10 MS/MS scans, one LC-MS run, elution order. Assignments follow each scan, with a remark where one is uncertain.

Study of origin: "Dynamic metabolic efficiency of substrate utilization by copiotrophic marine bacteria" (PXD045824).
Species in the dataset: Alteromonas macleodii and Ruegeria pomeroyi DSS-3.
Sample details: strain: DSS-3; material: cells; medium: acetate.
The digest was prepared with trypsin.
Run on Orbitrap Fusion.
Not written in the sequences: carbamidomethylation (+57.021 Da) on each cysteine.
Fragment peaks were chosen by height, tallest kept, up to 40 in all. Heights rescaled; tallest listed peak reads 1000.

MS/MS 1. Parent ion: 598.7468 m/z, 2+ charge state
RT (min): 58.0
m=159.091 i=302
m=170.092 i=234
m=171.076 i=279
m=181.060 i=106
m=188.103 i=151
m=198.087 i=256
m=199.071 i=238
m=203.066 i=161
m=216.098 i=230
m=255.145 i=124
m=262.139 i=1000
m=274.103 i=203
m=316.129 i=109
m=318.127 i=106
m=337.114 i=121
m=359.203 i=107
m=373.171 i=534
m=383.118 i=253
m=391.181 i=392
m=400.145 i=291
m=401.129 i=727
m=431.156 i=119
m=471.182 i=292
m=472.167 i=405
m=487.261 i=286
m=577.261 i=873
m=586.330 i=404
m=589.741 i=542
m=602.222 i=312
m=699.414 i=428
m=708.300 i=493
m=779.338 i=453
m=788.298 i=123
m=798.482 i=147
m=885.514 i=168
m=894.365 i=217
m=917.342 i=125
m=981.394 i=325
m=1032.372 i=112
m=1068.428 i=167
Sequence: unassigned
Some peaks fit a peptide that may have been co-isolated: NEHKPGNMSVLVQSPR [z=3] - y3 359.203, y4 487.261, y5 586.330, y6 699.414, y7 798.482, y8 885.514

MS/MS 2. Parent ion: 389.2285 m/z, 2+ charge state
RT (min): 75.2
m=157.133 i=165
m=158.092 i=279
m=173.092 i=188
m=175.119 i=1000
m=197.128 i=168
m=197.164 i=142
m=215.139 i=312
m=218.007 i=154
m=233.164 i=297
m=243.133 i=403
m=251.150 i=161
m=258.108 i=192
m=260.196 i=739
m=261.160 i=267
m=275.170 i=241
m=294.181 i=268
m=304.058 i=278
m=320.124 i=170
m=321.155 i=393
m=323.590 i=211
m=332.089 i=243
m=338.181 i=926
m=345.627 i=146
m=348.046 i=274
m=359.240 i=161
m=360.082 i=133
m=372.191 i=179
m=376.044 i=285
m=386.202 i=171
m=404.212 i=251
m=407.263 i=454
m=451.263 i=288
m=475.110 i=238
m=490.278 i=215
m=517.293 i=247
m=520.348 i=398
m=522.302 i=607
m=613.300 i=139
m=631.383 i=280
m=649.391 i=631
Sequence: GAELFLK, probability 70%
Peak assignments:
260.196,y2
407.263,y3
520.348,y4
649.391,y5
258.108,b3
631.383,y5-H2O

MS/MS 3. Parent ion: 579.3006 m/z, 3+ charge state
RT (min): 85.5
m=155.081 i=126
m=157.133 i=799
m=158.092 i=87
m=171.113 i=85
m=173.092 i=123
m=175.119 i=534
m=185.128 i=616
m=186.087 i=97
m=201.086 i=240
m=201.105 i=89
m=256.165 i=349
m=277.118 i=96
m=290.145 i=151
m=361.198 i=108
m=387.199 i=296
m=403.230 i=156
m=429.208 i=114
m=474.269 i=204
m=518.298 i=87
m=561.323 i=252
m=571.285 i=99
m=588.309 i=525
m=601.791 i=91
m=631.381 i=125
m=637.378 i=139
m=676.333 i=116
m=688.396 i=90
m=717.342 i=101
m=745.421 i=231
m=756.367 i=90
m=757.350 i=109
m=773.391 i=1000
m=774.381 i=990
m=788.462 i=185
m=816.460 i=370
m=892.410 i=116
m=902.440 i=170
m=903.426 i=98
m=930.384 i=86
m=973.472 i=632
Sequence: none found

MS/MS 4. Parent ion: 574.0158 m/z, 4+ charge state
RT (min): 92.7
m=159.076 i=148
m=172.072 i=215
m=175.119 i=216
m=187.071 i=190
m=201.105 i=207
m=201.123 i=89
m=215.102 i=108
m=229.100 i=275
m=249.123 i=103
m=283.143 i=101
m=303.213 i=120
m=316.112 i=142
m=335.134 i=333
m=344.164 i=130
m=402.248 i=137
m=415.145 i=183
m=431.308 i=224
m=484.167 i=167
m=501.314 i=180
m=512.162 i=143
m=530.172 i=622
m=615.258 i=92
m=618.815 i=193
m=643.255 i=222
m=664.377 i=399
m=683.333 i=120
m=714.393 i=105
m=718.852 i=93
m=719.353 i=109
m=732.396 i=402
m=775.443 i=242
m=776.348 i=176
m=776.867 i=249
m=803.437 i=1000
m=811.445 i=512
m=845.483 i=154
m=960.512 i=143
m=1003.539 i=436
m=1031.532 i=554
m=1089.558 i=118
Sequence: not identified

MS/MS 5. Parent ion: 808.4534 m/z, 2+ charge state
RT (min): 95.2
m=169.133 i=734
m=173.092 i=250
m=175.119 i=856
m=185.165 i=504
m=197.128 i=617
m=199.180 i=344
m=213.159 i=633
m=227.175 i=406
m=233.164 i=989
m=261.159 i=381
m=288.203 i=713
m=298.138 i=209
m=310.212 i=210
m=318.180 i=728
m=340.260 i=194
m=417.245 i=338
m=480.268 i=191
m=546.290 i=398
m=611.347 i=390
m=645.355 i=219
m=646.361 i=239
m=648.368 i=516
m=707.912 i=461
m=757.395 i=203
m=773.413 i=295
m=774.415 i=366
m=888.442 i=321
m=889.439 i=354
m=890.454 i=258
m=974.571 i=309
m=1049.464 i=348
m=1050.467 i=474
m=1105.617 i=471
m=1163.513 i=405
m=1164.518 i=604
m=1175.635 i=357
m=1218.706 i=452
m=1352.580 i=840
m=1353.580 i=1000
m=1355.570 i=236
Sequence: no confident match

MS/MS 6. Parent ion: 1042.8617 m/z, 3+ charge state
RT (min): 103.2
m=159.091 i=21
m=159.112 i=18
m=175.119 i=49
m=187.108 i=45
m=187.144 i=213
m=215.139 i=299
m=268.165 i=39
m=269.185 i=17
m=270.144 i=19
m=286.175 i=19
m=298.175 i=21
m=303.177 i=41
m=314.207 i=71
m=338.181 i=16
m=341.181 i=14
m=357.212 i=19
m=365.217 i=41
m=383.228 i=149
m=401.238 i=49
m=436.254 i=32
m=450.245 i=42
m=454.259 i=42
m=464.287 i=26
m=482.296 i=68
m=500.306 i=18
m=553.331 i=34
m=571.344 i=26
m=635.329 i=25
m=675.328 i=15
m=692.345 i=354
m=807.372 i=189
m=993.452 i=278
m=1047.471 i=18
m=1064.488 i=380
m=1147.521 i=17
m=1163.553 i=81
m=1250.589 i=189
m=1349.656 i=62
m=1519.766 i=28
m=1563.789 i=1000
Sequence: QLPNRGVDFGHHDFAAIGRAFGGHGHTVR, probability 30%
Peak assignments:
175.119,y1
383.228,b7++
1250.589,y24-H2O++
1563.789,p++

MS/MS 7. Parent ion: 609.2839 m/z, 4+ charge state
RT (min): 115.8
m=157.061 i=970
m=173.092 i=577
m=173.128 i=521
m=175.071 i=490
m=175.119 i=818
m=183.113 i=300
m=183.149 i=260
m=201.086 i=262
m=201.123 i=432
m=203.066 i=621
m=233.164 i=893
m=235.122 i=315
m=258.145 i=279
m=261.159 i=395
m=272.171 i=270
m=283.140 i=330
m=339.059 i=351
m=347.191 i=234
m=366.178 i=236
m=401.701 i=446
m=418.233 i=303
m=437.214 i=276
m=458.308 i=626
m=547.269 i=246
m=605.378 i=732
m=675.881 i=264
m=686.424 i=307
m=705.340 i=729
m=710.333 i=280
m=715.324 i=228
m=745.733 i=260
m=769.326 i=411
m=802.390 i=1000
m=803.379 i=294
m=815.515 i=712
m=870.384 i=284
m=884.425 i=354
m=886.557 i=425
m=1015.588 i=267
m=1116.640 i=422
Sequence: none found

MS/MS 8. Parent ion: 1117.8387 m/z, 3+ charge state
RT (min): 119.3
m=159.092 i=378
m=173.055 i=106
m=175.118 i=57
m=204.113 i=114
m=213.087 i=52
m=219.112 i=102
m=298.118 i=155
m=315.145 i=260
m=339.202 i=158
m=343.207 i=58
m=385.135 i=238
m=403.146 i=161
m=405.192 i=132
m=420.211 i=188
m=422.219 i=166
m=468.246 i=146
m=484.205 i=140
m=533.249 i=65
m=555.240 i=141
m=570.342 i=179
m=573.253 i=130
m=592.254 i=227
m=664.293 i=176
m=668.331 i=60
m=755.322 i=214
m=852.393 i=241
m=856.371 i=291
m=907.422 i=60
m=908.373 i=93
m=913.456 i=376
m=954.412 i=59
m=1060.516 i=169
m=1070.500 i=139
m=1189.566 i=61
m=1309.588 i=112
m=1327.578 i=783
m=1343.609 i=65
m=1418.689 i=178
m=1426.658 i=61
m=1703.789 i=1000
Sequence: no peptide assigned

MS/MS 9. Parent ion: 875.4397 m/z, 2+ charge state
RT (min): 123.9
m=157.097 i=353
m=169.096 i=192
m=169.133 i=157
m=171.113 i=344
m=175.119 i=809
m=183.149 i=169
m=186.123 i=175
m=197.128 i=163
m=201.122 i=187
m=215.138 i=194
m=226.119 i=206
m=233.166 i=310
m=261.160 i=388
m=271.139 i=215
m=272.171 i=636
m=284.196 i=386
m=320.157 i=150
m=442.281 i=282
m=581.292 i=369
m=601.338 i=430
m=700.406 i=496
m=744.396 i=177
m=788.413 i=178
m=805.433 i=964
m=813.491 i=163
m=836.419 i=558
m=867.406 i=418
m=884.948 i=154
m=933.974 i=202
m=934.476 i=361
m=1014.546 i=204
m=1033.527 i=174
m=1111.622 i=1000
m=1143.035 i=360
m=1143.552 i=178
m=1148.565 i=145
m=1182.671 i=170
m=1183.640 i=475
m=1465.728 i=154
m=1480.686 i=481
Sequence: unknown

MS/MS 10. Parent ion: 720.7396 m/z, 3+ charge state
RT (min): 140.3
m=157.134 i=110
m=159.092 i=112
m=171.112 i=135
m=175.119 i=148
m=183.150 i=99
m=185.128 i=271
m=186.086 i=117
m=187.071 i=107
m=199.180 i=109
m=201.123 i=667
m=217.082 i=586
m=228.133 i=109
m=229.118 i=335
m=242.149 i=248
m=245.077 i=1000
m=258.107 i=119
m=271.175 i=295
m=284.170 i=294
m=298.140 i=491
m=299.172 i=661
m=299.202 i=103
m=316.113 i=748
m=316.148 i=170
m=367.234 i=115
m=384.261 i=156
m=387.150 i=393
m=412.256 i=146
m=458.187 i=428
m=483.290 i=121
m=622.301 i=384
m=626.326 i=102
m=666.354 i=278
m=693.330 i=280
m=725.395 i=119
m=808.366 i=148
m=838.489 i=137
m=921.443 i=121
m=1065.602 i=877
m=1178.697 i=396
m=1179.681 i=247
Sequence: unidentified